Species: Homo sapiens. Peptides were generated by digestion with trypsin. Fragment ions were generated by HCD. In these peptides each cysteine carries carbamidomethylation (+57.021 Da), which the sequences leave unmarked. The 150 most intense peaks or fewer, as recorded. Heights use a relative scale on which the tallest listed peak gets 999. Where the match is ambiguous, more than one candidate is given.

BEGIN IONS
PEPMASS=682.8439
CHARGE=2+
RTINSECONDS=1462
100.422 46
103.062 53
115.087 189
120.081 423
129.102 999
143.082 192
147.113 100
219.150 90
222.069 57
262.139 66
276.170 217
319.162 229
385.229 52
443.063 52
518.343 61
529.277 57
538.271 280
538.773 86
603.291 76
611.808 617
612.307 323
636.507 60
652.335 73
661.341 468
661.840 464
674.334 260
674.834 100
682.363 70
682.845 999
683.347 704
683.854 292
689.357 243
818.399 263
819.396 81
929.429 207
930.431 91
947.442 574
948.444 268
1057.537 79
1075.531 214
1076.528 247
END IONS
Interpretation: [Carbamyl]-VFKEENQKGDK
Assignment confidence: 99%
Alternative assignments: none in contention
PTMs: carbamylation on the N-terminus; Chemical formula: C58H93N17O21; Monoisotopic mass: 1363.6732 Da; Mass error: +0.0 ppm; From protein: Bcl-2-associated transcription factor 1 (BCLAF1, Q9NYF8); Location: 674-684; Taxon: Homo sapiens; Observed mass: 1363.673 Da
Peaks accounted for: a1 115.09, F immonium 120.08, y1-H2O 129.10, b1 143.08, y1 147.11, y2 262.14, FK internal 276.17, y3 319.16, b4-H2O 529.28, y9++ 538.27, y9++ isotope 538.77, y10-NH3++ 603.29, y10++ 611.81, y10++ isotope 612.31, prec-NH3++ 674.33, prec-NH3++ isotope 674.83, prec++ 682.85, prec++ isotope 683.35, prec++ 2nd isotope 683.85, y6 689.36, y7 818.40, y7 isotope 819.40, y8-H2O 929.43, y8-H2O isotope 930.43, y8 947.44, y8 isotope 948.44, y9-H2O 1057.54, y9 1075.53, y9 isotope 1076.53